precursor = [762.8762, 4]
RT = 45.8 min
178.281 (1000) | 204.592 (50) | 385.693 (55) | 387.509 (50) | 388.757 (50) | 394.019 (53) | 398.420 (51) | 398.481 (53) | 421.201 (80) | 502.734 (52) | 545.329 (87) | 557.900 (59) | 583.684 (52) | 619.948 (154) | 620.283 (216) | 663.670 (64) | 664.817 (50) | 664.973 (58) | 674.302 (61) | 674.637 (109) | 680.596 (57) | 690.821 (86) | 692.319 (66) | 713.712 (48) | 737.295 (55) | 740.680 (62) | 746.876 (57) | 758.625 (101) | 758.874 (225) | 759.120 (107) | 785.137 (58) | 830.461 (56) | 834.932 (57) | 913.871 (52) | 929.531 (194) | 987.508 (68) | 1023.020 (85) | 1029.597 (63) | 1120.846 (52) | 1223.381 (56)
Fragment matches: y_5 at 545.329 | y_8 +AVD at 830.461 | y_9 +V at 929.531 | y_15++ at 834.932 | y_18++ +GFT at 987.508 | y_19++ +A at 1023.020 | b_7++ at 421.201 | b_8++ +Y at 502.734 | b_12++ at 690.821 | b_16+++ at 619.948 | b_17+++ +Y at 674.302 | parent-NH3++++ at 758.625 | b_16+++ M+1 at 620.283 | b_17+++ M+1 at 674.637 | parent-NH3++++ M+1 at 758.874 | parent-NH3++++ M+2 at 759.120
Proposed sequence: (pyro)-QEKPHTHYAGFTPEHNYVVAVDLGIDK
Certainty: fairly high, 90%
Other candidates: nothing close
Modified residues: cyclisation to pyroglutamate on the N-terminus
Elemental formula: C139H202N36O42
Calculated mass: 3047.4777 Da
Matched intensity: 43%
Backbone bonds with an ion: 9 of 26
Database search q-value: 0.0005
Protein match: 6-phosphogluconolactonase (pgl, O34499)
Protein's organism: Bacillus subtilis

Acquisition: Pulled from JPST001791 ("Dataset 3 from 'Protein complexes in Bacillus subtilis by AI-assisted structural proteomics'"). The sample is from Bacillus subtilis subsp. subtilis str. 168. Digestion protease: trypsin. Which instrument? Orbitrap Fusion Lumos.